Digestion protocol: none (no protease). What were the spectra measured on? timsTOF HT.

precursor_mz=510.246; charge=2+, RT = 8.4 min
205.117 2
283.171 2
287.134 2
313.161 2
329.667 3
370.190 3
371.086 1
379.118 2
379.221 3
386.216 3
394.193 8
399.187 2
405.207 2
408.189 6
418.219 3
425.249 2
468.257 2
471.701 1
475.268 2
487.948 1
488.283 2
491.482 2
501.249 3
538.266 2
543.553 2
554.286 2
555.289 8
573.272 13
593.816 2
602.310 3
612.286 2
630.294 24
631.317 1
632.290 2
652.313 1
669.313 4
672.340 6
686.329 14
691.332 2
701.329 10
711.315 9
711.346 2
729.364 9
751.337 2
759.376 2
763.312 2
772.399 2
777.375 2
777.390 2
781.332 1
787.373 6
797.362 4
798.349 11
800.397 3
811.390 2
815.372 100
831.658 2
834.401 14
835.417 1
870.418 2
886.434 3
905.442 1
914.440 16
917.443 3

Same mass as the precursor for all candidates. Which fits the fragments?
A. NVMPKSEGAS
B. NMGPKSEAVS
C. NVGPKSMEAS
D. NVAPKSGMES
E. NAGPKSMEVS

NAGPKSMEVS, choice E.

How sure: firm
Peak identities: 205.117 y2+, 777.375 y7+, 834.401 y8+, 905.442 y9+, 468.257 b5+, 555.289 b6+, 686.329 b7+, 815.372 b8+, 408.189 b8++, 914.440 b9+, 759.376 y7-H2O+, 538.266 b6-NH3+, 797.362 b8-H2O+, 798.349 b8-NH3+, 399.187 b8-H2O++, 787.373 a8+, 573.272 internal PKSME, 672.340 internal PKSMEV